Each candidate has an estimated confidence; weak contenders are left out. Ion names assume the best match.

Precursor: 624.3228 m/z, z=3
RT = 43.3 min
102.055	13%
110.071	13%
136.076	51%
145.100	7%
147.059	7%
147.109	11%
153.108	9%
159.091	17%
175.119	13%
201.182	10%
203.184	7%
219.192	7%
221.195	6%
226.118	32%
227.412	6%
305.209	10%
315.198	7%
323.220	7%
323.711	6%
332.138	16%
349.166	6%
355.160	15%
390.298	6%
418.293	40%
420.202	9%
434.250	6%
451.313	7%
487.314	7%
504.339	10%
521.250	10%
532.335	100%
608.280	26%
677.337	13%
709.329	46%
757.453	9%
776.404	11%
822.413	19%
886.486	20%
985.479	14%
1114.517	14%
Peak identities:
175.119	y1+
349.166	y2+
420.202	y3+
521.250	y4+
608.280	y5+
709.329	y6+
822.413	y7+
985.479	y8+
1114.517	y9+
418.293	b1+
532.335	b2+
757.453	b4+
886.486	b5+
332.138	y2-NH3+
390.298	a1+
504.339	a2+
226.118	int. PQ
355.160	int. PQE
102.055	imm E
136.076	imm Y
Interpretation: [iTRAQ8plex]-LNPQEYLTSTAC[Propionamide]R
Probability correct: 90%
Calculated mass: 1869.9562 Da
Precursor error: -5.1 ppm
Explained intensity: 73%
Precursor neutral mass: 1869.947 Da
Residues whose order the peaks leave open: P3-Q4

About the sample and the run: This one is from Capra hircus. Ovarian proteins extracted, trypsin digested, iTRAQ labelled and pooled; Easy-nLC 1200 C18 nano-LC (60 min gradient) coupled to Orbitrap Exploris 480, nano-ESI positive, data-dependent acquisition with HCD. Sample details: strain: Anhui white goat; material: ovary; itraq mix: prepubertal and pubertal ovaries. The peptides result from digestion with trypsin.